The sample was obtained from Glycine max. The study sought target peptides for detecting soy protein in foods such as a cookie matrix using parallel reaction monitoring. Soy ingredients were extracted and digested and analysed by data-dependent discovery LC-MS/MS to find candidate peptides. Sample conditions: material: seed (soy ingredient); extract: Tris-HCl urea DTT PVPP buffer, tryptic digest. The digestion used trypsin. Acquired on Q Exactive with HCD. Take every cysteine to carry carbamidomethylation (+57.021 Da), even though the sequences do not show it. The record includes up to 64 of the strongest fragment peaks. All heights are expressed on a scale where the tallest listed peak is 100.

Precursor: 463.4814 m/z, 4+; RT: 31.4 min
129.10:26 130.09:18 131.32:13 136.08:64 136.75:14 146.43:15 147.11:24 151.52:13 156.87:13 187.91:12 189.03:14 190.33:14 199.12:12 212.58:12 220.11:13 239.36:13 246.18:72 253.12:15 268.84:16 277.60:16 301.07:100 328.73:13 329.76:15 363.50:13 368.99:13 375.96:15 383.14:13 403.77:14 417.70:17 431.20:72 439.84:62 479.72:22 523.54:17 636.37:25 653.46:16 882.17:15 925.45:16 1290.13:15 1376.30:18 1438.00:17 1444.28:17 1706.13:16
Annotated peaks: 147.11 y1 +K | 246.18 y2 +V | 636.37 y5 +NYI | 431.20 b7^2 | 479.72 b8^2 +P | 129.10 y1-18 | 130.09 y1-17 | 136.08 immonium Y
Candidates, best first:
* HFKGEDFPEQNYIVK, 90%
Calculated mass: 1849.8999 Da; Precursor mass error: -1.8 ppm; Explained intensity: 34%; Backbone bonds with an ion: 5 of 14; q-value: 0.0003; Measured neutral mass: 1849.896 Da